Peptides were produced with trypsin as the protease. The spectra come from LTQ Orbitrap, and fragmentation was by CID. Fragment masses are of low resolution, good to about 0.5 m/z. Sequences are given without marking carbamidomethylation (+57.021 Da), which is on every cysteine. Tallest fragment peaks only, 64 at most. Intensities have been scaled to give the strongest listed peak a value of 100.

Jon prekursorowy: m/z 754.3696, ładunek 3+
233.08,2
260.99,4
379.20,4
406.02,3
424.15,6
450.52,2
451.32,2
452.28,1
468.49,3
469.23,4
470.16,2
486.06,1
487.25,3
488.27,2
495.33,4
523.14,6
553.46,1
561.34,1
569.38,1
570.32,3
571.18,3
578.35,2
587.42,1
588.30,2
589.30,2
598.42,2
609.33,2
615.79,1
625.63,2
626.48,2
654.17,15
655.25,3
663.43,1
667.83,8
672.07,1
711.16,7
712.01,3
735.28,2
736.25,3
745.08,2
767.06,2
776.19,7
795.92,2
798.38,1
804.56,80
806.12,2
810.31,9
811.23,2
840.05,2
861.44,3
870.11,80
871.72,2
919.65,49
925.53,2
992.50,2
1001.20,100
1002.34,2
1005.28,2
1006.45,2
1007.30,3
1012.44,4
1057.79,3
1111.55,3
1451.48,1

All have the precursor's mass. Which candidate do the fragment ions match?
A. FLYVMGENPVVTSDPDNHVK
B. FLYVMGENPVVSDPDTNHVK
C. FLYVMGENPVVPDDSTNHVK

B; FLYVMGENPVVSDPDTNHVK. Matching b and y ions: 14 for A, 19 for B and 15 for C.

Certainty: 99%
Annotated peaks: [(1001.20, "y(18)++"), (870.11, "y(16)++"), (804.56, "y(15)++"), (919.65, "y(17)++"), (654.17, "b(5) or y(12)++"), (810.31, "y(7)"), (667.83, "y(18)+++"), (424.15, "b(3)"), (523.14, "b(4)"), (1012.44, "y(9)"), (260.99, "b(2)"), (1111.55, "y(10)"), (233.08, "a(2)"), (811.23, "y(7) isotope")]